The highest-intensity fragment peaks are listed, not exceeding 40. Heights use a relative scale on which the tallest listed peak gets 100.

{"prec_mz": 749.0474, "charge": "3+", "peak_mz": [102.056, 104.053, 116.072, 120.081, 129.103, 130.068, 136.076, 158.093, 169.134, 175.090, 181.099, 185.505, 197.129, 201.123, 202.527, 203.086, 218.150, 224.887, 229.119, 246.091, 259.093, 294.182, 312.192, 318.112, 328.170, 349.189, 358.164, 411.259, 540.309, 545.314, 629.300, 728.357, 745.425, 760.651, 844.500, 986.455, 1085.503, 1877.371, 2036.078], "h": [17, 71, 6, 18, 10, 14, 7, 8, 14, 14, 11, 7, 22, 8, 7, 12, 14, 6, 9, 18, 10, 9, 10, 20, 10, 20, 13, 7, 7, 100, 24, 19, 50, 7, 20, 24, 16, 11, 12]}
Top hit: MADPTIVEEVMNAVSIPVMAK
Confidence: secure, 99%
Elemental formula: C97H165N23O31S3
Precursor mass error: -0.0 ppm
Bond coverage: 11 of 20
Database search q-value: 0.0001
Taxon: Bacillus subtilis
Measured neutral mass: 2244.120 Da
Stretches of unproven order: M1-A2, P4-I6, M11-A13, S15-I16, P17-V18, A20-K21
Annotation: 218.150 y2 +AK | 349.189 y3 +M | 545.314 y5 +PV | 745.425 y7 +SI | 844.500 y8 +V | 203.086 b2 +MA | 318.112 b3 +D | 629.300 b6 +PTI | 728.357 b7 +V | 986.455 b9 +EE | 1085.503 b10 +V | 129.103 y1-H2O | 201.123 y2-NH3 | 175.090 a2 | 169.134 int PV-CO | 197.129 int PV | 229.119 int VE | 246.091 int MN | 259.093 int EE | 294.182 int PTI-H2O | 312.192 int PTI | 328.170 int PVM | 358.164 int VEE | 411.259 int PTIV | 102.056 immonium E | 104.053 immonium M

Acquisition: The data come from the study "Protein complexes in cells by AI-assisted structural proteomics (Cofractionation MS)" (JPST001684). The material is from Bacillus subtilis subsp. subtilis str. 168. Recorded for this sample: strain: 168. Protease used: trypsin. MS used: Q Exactive.